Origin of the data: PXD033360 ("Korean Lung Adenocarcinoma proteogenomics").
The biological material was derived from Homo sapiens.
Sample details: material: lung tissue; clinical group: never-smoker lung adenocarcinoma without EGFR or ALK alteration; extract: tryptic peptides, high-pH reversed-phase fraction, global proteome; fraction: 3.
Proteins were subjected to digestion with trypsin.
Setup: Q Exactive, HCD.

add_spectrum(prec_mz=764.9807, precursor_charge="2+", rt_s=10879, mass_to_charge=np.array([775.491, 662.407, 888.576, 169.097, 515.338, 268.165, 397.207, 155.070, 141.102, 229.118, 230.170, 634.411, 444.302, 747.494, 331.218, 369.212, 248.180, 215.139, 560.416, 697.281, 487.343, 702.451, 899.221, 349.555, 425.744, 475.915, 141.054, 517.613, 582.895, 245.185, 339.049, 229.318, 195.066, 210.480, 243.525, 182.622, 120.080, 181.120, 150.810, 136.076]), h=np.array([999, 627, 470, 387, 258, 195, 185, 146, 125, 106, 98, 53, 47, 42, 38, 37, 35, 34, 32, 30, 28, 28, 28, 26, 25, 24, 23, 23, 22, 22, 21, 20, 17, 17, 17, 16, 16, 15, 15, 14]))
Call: [TMT6plex]-TLAFLIPAVELI
Probability: 0.99
Mods: a TMT 6/10/11-plex tag on the N-terminus
Chemical formula: C72[13C]4H126N13[15N]O18
Theoretical neutral mass: 1527.9479 Da
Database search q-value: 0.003
Protein match: ATP-dependent RNA helicase DDX18 (DDX18, Q9NVP1)
Location: 230-241
Protein's organism: Homo sapiens
Measured neutral mass: 1527.947 Da
Order not fixed by the main ion series: P7-E10
Ion assignments: b5 at 775.491; b4 at 662.407; b6 at 888.576; int(PA) at 169.097; b3 at 515.338; int(PAV) at 268.165; int(PAVE) at 397.207; int(PA-CO) at 141.102; int(VE) at 229.118; whole tag at 230.170; a4 at 634.411; b2 at 444.302; a5 at 747.494; b1 at 331.218; a3 at 487.343; y2 at 245.185; immonium F at 120.080